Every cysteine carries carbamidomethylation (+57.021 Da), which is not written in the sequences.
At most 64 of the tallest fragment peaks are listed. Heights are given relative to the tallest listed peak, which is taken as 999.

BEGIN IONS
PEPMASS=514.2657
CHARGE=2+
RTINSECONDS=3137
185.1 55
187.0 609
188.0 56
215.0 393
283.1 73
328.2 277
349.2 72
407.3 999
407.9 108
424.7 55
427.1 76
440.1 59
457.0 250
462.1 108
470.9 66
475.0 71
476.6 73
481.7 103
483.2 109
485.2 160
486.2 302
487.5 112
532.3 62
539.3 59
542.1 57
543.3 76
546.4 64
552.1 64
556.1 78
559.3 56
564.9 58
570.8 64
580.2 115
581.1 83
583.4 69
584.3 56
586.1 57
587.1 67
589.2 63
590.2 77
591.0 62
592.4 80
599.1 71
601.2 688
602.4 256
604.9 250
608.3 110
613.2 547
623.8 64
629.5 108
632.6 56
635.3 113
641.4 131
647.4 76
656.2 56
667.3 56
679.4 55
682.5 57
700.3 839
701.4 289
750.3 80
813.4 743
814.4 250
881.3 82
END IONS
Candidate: DVLVDHAMK 99%
Mods: none
Elemental formula: C44H74N12O14S
Calculated monoisotopic mass: 1026.5168 Da
Share of listed intensity explained: 59%
Cleavages seen: 8 of 8
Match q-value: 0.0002
Protein match: Alcohol dehydrogenase 4 (adh4, Q09669)
Neutral mass: 1026.517 Da
Fragment ions: a2 at 187.0, b2 at 215.0, b3 at 328.2, y3 at 349.2, y7(2+) at 407.3, y8(2+) at 457.0, y4 at 486.2, y5 at 601.2, y5 13C at 602.4, b6 at 679.4, y6 at 700.3, y6 13C at 701.4, b7 at 750.3, y7 at 813.4, y7 13C at 814.4, b8 at 881.3

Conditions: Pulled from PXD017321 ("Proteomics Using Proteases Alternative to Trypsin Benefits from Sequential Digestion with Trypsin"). The sample under study is from Schizosaccharomyces pombe OY26. The sample: strain: oy26; material: whole cell lysate; extract: in-gel digest with AspN. The sample was digested using Asp-N. Fragment spectra were generated by CID and measured on LTQ Orbitrap Elite. Fragments were measured at unit resolution, so match them within 0.5 m/z.